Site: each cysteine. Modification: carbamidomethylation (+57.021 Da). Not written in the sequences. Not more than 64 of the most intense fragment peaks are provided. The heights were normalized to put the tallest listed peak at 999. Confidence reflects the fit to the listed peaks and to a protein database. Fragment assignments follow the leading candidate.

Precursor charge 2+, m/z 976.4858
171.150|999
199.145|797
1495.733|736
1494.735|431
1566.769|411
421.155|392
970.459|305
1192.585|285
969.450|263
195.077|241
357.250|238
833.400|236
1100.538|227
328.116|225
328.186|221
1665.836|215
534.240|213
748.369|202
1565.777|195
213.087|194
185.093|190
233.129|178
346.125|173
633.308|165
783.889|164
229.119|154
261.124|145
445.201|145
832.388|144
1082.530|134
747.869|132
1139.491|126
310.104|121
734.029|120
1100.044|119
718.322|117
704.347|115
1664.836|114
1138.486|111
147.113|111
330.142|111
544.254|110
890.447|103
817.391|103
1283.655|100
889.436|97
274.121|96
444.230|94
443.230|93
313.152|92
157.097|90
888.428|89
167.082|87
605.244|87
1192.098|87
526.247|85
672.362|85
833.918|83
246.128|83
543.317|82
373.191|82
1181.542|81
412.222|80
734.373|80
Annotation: 147.11 y1, 1181.54 y10, 672.36 b7
Ranking:
#1 LPSGAVFVIANSCVEM[Oxidation]NK	tentative, 60%
#2 other	tentative, 40%
Probable co-eluting peptide: VVETDPSPYCIVAPDTVIHCEGEPIK (3+), giving 199.15 b2, 328.19 b3, 357.25 y3, 543.32 y5, 832.39 y7, 969.45 y8, 1082.53 y9, 1494.74 y13, 1664.84 y15

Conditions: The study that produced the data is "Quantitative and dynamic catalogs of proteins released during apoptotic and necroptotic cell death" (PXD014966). The sample comes from Homo sapiens. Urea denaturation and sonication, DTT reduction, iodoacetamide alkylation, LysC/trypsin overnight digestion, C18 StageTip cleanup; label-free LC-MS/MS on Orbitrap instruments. The sample: time: 7 h; method: label-free. Protein cleavage by trypsin. Spectra were acquired by HCD fragmentation.